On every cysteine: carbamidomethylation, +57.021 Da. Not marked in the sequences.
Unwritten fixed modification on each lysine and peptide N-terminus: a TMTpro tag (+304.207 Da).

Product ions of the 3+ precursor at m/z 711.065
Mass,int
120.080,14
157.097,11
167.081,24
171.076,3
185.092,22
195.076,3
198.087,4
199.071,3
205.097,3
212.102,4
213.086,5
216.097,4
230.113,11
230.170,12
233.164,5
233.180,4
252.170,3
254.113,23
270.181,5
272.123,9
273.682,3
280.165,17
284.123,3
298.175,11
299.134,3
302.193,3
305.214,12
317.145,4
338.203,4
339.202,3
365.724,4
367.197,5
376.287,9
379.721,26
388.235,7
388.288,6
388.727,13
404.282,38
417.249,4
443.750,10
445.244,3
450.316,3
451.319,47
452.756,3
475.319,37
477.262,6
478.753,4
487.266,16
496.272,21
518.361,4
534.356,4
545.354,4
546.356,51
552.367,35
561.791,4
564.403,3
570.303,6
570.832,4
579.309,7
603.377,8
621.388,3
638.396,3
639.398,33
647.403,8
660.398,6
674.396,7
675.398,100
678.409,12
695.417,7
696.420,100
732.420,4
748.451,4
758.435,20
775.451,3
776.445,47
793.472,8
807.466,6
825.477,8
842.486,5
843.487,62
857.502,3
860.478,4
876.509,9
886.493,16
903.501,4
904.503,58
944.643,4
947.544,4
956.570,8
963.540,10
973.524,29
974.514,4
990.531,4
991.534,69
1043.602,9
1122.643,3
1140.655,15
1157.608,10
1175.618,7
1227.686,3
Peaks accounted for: y1 at 451.319; y2 at 552.367; y3 at 639.398; y4 at 696.420; y5 at 843.487; y6 at 956.570; y7 at 1043.602; y8 at 1140.655; y8++ at 570.832; y9 at 1227.686; b1 at 404.282; b2 at 475.319; b3 at 546.356; b4 at 675.398; b5 at 776.445; b6 at 904.503; b7 at 991.534; b9 at 1175.618; y2-H2O at 534.356; y3-H2O at 621.388; y4-H2O at 678.409; y5-H2O at 825.477; y8-H2O at 1122.643; b5-H2O at 758.435; b6-H2O at 886.493; b7-H2O at 973.524; b7-NH3 at 974.514; b9-H2O at 1157.608; a1 at 376.287; a3 at 518.361; a4 at 647.403; a5 at 748.451; a6 at 876.509; a7 at 963.540; internal SP-CO at 157.097; internal SP-H2O at 167.081; internal SP at 185.092; internal QS-H2O at 198.087; internal FG at 205.097; internal TQ-H2O at 212.102; internal QS at 216.097; internal TQ at 230.113; internal AAE-H2O at 254.113; internal AAE at 272.123; internal PSL-H2O at 280.165; internal PSL at 298.175; internal TQS-H2O at 299.134; internal TQS at 317.145; internal PSLF at 445.244; Imm-F at 120.080; intact tag at 305.214
Sequences that fit: {"VAAETQSPSLFGSTK": "99%"}
Modifications: only the fixed ones | Chemical formula: C82[13C]14H157N19[15N]4O30 | Calculated mass: 2130.1818 Da | Explained intensity: 78% | Bonds covered: 14 of 14 | Protein: Nuclear pore complex protein Nup50 (NUP50, Q9UKX7) | Species: Homo sapiens | Observed mass: 2130.173 Da | Residues the ladder does not order: none

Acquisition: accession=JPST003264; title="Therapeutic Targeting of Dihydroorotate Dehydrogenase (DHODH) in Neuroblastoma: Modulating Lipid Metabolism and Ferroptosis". Sample: Homo sapiens. Cells lysed in SDC/SLS phase-transfer buffer, reduced, alkylated, Lys-C/trypsin digested, TMTpro 18-plex labelled, pooled, high-pH reversed-phase fractionated into 8 fractions; nano-LC C18 50 min gradient, Orbitrap Fusion Lumos DDA HCD MS2. Sample details: strain: SK-N-BE(2)C; material: cells; medium: DMEM with 10% fetal bovine serum; mixed conditions: Regorafenib vs DMSO vehicle, DHODH shRNA knockdown vs LacZ control; fraction: fraction 7. The sample was digested using trypsin. Run on Orbitrap Fusion Lumos, fragmented with HCD.